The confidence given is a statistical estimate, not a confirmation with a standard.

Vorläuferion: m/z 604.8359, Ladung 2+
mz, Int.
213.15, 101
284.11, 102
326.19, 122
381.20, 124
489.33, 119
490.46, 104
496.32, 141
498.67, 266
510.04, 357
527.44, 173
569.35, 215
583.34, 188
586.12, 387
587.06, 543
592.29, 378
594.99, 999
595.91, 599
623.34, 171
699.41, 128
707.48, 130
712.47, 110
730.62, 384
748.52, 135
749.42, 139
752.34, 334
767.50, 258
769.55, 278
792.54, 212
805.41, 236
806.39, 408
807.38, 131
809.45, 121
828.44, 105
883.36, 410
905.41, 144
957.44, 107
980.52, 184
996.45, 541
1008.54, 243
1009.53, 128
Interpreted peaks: 381.20 (y3 +EAR[+6.0201]) | 510.04 (y4 +E) | 623.34 (y5 +L) | 752.34 (y6 +E) | 883.36 (y7 +M) | 996.45 (y8 +L) | 498.67 (y8++) | 213.15 (b2 +VL) | 326.19 (b3 +L) | 586.12 (b5 +ME) | 699.41 (b6 +L) | 828.44 (b7 +E) | 957.44 (b8 +E)
Likeliest peptide: VLLMELEEAR[+6.0201] [99%]
Calculated monoisotopic mass: 1207.6578 Da | Precursor error: -0.4 ppm | Share of listed intensity explained: 32% | Source protein: Nucleoprotein TPR (TPR, P12270) | Precursor neutral mass: 1207.657 Da | Order not fixed by the main ion series: V1-L2, A9-R10

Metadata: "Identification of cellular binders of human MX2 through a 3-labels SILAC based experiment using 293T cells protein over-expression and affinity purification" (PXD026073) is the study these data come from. Sample organism: Homo sapiens. Conditions of this sample: strain: 293T; material: cell lysate; extract: streptavidin affinity purification. The peptides come from proteins digested with trypsin. The instrument was LTQ Orbitrap Velos. Fragments were measured at unit resolution, so match them within 0.5 m/z.